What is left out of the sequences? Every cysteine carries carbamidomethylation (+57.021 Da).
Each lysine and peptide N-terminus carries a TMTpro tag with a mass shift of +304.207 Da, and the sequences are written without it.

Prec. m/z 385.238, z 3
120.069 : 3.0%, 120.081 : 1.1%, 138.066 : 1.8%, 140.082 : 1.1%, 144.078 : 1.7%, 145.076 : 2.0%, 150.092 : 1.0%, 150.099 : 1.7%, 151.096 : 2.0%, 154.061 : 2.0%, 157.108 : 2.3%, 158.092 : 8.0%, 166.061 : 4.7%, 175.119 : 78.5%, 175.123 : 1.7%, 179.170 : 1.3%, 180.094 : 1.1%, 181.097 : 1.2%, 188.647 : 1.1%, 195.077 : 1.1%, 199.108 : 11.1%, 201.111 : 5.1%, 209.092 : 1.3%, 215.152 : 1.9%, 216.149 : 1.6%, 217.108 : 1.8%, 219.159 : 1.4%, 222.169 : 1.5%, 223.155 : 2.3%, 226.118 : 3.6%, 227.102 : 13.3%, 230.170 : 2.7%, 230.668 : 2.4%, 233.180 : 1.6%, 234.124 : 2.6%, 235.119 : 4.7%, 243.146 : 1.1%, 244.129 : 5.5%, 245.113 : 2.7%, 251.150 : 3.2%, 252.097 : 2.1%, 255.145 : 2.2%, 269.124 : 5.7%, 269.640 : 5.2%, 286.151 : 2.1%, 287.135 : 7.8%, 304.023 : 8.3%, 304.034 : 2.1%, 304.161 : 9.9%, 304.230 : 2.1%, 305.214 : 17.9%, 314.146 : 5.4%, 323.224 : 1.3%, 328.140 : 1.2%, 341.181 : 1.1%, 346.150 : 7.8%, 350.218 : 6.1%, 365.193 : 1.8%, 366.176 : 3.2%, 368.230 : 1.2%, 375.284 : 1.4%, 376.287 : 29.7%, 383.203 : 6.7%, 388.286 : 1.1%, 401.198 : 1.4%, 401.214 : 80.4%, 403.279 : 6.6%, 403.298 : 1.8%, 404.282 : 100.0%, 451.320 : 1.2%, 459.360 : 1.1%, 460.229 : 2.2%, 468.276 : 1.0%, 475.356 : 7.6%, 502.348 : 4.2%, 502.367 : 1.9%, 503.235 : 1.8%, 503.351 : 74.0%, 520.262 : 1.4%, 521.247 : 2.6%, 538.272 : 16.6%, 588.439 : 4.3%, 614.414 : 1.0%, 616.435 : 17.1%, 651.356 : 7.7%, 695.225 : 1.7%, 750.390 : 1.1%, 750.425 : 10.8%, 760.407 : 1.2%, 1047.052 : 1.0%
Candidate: VVLHPER
Probability correct: 99%
Mods: only the fixed ones; Intensity explained: 80%; Bonds covered: 6 of 6; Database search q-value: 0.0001; Organism: Rattus norvegicus; Neutral mass: 1152.692 Da
Marked peaks: y(1)-18 = 157.108, y(1)-17 = 158.092, y(1) = 175.119, y(4)^3 = 180.094, int. PE-28 = 199.108, y(3)^2 = 201.111, int. PE-18 = 209.092, int. LH-28 = 223.155, int. PE = 227.102, int. HP = 235.119, int. LH = 251.150, y(4)^2 = 269.640, y(2)-18 = 286.151, y(2)-17 = 287.135, y(2) = 304.161, cleaved tag = 305.214, int. VLH = 350.218, a(1) = 376.287, y(3)-18 = 383.203, y(3) = 401.214, b(1) = 404.282, a(2) = 475.356, b(2) = 503.351, y(4)-18 = 520.262, y(4)-17 = 521.247, y(4) = 538.272, a(3) = 588.439, b(3) = 616.435, y(5) = 651.356, y(6) = 750.425

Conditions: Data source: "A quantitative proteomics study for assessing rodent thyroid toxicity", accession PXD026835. The sample derives from Rattus norvegicus. Conditions of this sample: strain: Wistar (RjHan:WI), male; material: liver; fraction: 2. Digest: trypsin. MS2 spectra: HCD, acquired on Q Exactive HF.